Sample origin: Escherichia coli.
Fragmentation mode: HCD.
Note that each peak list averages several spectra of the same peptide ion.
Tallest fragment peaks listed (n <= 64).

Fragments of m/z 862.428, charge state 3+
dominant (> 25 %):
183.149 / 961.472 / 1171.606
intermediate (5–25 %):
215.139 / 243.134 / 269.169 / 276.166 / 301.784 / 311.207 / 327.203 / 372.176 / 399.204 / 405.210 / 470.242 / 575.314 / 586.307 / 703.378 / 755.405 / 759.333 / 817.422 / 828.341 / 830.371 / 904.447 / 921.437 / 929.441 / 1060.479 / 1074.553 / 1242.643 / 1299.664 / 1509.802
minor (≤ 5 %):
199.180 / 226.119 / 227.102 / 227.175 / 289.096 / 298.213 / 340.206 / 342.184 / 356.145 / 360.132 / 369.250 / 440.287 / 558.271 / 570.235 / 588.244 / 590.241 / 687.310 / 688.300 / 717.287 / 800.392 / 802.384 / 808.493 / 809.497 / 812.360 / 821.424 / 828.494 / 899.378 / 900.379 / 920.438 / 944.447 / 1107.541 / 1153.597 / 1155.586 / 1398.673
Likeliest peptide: LEEVGC[Carbamidomethyl]AAVM[Oxidation]PLGAPIGSNQGLETR
Confidence: almost certain, 99%
PTMs: carbamidomethylation on C6 and oxidation on M10
Formula: C108H181N31O38S2
Explained intensity: 66%
Bonds covered: 18 of 24
Order not fixed by the main ion series: L1-E2, V4-C6, P11-L12, G21-L22, T24-R25
Interpreted peaks:
ion	m/z
y2	276.17
y3	405.21
y5	575.31
y6	703.38
y7	817.42
y8	904.45
y9	961.47
y10	1074.55
y11	1171.61
y11^2+	586.31
y12	1242.64
y13	1299.66
y15	1509.80
y15^2+	755.41
b2	243.13
b3	372.18
b6	688.30
b7	759.33
b8	830.37
b9	929.44
y7-NH3	800.39
y9-NH3	944.45
y11-H2O	1153.60
b8-H2O	812.36
a2	215.14
a8	802.38
int GAP	226.12
int GC[Carbamidomethyl]A	289.10
int GC[Carbamidomethyl]AA	360.13